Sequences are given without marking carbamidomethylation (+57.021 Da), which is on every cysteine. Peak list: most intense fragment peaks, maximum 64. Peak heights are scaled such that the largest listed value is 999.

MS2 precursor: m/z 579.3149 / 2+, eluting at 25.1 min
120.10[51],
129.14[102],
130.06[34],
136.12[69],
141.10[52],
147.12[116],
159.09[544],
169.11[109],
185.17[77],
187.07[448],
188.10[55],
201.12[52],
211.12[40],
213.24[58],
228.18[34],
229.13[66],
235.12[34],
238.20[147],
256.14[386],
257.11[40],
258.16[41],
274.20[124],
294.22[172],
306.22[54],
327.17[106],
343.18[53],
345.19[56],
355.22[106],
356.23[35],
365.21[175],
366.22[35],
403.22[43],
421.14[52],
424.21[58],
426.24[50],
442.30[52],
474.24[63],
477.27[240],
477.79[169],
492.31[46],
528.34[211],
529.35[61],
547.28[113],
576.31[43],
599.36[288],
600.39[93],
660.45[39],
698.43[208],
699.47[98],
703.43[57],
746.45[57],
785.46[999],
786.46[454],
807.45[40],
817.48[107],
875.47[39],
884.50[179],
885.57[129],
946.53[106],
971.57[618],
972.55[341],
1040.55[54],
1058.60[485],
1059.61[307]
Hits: {"VSSVSVAYAFK": "near certain, 99%"}
Modified residues: none
Formula: C54H84N12O16
Share of listed intensity explained: 78%
Bond coverage: 10 of 10
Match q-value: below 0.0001
Source protein: DNA-directed RNA polymerase subunit beta (Nmar_0347, A9A459)
Position in protein: 1084-1094
Protein's organism: Nitrosopumilus maritimus
Observed mass: 1156.615 Da
Interpreted peaks: imm. F = 120.10 | y1-H2O = 129.14 | imm. Y = 136.12 | y1 = 147.12 | a2 = 159.09 | b2-H2O = 169.11 | b2 = 187.07 | b3-H2O = 256.14 | b3 = 274.20 | y2 = 294.22 | a4 = 345.19 | b4-H2O = 355.22 | y3 = 365.21 | y3 13C = 366.22 | b5-H2O = 442.30 | y9-H2O(2+) = 477.27 | y4 = 528.34 | y4 13C = 529.35 | y5 = 599.36 | y5 13C = 600.39 | y6 = 698.43 | y6 13C = 699.47 | y7 = 785.46 | y7 13C = 786.46 | y8 = 884.50 | y8 13C = 885.57 | y9 = 971.57 | y9 13C = 972.55 | y10-H2O = 1040.55 | y10 = 1058.60 | y10 13C = 1059.61

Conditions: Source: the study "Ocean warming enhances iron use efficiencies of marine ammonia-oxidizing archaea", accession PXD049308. The material is from Nitrosopumilus maritimus SCM1. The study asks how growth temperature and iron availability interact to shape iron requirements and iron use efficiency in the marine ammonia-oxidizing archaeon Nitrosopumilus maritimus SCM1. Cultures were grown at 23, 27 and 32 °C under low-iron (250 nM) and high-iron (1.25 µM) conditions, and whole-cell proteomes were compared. The sample: strain: SCM1; material: whole cells; medium: trace metal clean medium with 1 mM ammonia. The sample was digested using trypsin. Which instrument? Orbitrap Fusion. Fragment masses are of low resolution, good to about 0.5 m/z.